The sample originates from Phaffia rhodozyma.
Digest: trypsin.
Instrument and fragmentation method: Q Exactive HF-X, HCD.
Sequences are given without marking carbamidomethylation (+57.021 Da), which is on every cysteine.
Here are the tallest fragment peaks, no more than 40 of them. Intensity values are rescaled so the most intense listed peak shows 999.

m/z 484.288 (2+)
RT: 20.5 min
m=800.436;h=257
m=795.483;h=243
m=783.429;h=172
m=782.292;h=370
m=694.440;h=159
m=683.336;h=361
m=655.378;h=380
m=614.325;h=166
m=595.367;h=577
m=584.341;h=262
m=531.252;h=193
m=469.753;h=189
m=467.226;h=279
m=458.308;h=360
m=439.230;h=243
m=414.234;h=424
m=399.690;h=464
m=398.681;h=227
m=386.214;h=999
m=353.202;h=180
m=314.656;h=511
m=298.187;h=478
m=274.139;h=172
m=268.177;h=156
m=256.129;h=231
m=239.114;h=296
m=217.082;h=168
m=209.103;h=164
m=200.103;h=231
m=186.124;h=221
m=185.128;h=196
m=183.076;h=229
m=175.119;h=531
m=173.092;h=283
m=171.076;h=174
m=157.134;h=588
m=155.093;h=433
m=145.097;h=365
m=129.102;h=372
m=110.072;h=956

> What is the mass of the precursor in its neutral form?
Result 966.561 Da; calc: (m/z − 1.00728) × 2.

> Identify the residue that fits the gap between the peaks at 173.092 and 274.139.
The two peaks differ by 101.047; this matches threonine (T), residue mass 101.048.

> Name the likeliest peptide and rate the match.
TATVHAVIR [almost certain, 99%]

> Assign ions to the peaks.
y1 175.119, y4 458.308, y5 595.367, y5^2 298.187, y6 694.440, y7 795.483, b2 173.092, b3 274.139, b3-H2O 256.129, a2 145.097, imm H 110.072

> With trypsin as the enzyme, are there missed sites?
No missed cleavages.

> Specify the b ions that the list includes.
b2 and b3.